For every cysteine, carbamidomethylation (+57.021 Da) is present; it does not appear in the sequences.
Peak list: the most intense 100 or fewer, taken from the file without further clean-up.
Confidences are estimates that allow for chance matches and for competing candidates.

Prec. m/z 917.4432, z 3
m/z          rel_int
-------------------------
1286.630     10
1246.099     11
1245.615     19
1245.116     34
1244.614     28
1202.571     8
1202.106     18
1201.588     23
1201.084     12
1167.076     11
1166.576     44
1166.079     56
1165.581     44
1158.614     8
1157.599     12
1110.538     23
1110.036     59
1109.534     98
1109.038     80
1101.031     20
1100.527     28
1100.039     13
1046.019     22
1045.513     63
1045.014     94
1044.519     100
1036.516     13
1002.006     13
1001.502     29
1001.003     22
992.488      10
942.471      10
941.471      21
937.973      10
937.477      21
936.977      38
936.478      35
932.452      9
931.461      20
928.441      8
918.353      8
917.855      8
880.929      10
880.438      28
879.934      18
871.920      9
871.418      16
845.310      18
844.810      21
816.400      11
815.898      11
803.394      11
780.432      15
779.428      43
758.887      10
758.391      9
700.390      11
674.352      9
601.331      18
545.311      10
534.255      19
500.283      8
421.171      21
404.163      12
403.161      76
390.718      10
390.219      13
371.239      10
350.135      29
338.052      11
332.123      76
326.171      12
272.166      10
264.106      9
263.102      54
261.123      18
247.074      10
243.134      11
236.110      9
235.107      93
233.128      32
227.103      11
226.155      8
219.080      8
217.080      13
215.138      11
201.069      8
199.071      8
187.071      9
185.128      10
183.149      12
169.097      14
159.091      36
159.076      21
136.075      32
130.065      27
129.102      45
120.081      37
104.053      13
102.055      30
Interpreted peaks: y4 at 545.311, y5 +E at 674.352, y6 +E at 803.394, y7 +Q at 931.461, y12²⁺ at 758.391, y13²⁺ +D at 815.898, y14²⁺ +Q at 879.934, y15²⁺ +L at 936.478, y16²⁺ +Q(deam) at 1001.003, y17²⁺ +S at 1044.519, y18²⁺ +E at 1109.038, y19²⁺ +L at 1165.581, y20²⁺ +A at 1201.084, y21²⁺ +S at 1244.614, b2 +DF at 263.102, b3 +S at 350.135, b4 +A at 421.171, b5 +L at 534.255, y1-H2O at 129.102, y14-NH3²⁺ at 871.418, y16-NH3²⁺ at 992.488, y18-H2O²⁺ at 1100.039, y18-NH3²⁺ at 1100.527, b3-H2O at 332.123, b4-H2O at 403.161, a2 at 235.107, int(SA) at 159.076, int(AL) at 185.128, int(ES-H2O) at 199.071, int(LE-CO) at 215.138, int(ES) at 217.080, int(LE) at 243.134, imm. E at 102.055, imm. F at 120.081, a2+i at 236.110, b2+i at 264.106, b4-H2O+i at 404.163, y12²⁺+i at 758.887, y13²⁺+i at 816.400, y14-NH3²⁺+i at 871.920, y14²⁺+i at 880.438, y15²⁺+i at 936.977, y15²⁺+2i at 937.477, y15²⁺+3i at 937.973, y16²⁺+i at 1001.502, y16²⁺+2i at 1002.006, y17²⁺+i at 1045.014, y17²⁺+2i at 1045.513, y17²⁺+3i at 1046.019, y18-NH3²⁺+i at 1101.031, y18²⁺+i at 1109.534, y18²⁺+2i at 1110.036, y18²⁺+3i at 1110.538, y19²⁺+i at 1166.079, y19²⁺+2i at 1166.576, y19²⁺+3i at 1167.076, y20²⁺+i at 1201.588, y21²⁺+i at 1245.116, y21²⁺+2i at 1245.615
Sequence: DFSALESQ(deam)LQDTQELLQEENRQK (0.98)
Mods: deamidation on Q8 | From protein: Myosin-9 (MYH9, P35579) | Location: 1302-1324 | Taxon: Homo sapiens

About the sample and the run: The sample originates from Homo sapiens. The sample: strain: HUVEC; material: endothelial cell lysate immunoprecipitate; genotype: p130Cas 15F mutant overexpression; treatment: VEGF; time: 60 min; extract: p130Cas IP; method: nanoLC-MS/MS Q Exactive, label-free DDA. The protease used was trypsin. The peptide ions were fragmented by HCD.